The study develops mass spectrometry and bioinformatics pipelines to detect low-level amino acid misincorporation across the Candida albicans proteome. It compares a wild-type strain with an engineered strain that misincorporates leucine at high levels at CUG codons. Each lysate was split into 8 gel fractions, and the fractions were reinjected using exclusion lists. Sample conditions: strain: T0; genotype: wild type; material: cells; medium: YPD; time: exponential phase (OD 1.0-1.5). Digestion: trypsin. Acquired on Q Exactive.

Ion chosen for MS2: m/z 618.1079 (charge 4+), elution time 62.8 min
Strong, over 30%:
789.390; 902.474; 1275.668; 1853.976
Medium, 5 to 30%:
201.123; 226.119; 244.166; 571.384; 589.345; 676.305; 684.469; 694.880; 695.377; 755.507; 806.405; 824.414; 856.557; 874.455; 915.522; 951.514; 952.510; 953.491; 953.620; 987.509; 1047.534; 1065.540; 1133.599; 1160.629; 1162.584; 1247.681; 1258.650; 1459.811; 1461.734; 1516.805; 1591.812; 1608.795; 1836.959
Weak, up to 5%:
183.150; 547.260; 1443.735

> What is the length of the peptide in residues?
Residues: 23.

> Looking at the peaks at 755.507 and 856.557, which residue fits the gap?
It works out to 101.050, which fits threonine (T) (residue mass 101.048).

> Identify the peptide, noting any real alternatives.
1. NKDKVHDLDPLLAGPTAIITIPK | 0.99

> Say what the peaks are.
| m/z | ion |
|---|---|
| 1275.67 | b11 |
| 1065.54 | b9 |
| 1162.58 | b10 |
| 244.17 | y2 |
| 1516.81 | b14 |
| 694.88 | b12++ |
| 1047.53 | b9-H2O |
| 1247.68 | a11 |
| 953.62 | y9 |
| 571.38 | y5 |
| 684.47 | y6 |
| 755.51 | y7 |
| 1258.65 | b11-NH3 |
| 1459.81 | b13 |
| 226.12 | b2-NH3 |
| 856.56 | y8 |
Probably co-isolated: NRFEEIIKETSNFVK (3+), giving b5 676.31, y6 695.38, b6 789.39, y7 824.41, b7 902.47, y8 952.51, b12 1461.73